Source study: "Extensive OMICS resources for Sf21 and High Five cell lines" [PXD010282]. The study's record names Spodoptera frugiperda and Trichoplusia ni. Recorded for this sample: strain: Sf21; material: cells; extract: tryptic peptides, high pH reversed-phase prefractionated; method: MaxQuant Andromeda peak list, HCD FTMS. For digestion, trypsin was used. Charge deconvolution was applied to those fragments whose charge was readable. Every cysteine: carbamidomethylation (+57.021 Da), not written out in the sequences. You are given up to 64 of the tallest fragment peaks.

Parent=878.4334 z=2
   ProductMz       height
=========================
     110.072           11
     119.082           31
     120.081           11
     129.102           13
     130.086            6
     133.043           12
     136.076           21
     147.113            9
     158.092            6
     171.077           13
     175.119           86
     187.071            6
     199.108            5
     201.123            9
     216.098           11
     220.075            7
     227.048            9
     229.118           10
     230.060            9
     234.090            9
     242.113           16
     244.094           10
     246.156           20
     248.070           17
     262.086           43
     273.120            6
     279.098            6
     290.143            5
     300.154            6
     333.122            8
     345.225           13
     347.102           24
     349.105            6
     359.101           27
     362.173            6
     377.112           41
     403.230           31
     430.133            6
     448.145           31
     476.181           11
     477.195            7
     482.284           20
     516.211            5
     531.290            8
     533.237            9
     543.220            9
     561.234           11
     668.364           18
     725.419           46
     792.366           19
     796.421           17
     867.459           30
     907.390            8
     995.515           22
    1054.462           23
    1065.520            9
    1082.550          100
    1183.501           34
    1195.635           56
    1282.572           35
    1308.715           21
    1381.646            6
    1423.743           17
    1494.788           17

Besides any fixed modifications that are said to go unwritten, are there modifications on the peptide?
Nope.

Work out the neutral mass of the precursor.
1754.852 Da, where the mass equals 2 times (m/z − 1.00728).

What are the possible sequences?
TCADLLSQAQWHVAR (confidence 99%)

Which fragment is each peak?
[(175.119, "y1 +R"), (246.156, "y2 +A"), (345.225, "y3 +V"), (482.284, "y4 +H"), (668.364, "y5 +W"), (796.421, "y6 +Q"), (867.459, "y7 +A"), (995.515, "y8 +Q"), (1082.550, "y9 +S"), (1195.635, "y10 +L"), (1308.715, "y11 +L"), (1423.743, "y12 +D"), (1494.788, "y13 +A"), (262.086, "b2 +TC"), (333.122, "b3 +A"), (561.234, "b5 +DL"), (158.092, "y1-NH3"), (1065.520, "y9-NH3"), (543.220, "b5-H2O"), (234.090, "a2"), (533.237, "a5"), (187.071, "int. AD"), (201.123, "int. LS"), (216.098, "int. SQ"), (229.118, "int. DL"), (300.154, "int. ADL"), (347.102, "int. CAD"), (110.072, "imm(H)"), (133.043, "imm(C(cam))")]

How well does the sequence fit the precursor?
Theoretical m/z = 878.4334, thus error = 0.0 ppm.

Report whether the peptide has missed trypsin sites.
Zero.

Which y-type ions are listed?
y1, y2, y3, y4, y5, y6, y7, y8, y9, y10, y11, y12 and y13.

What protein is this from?
RNA polymerase-associated protein CTR9 homolog (LOC118276253, A0A9R0DES7, Spodoptera frugiperda), residues 809 to 823; it is shared, with other genes numbering 1.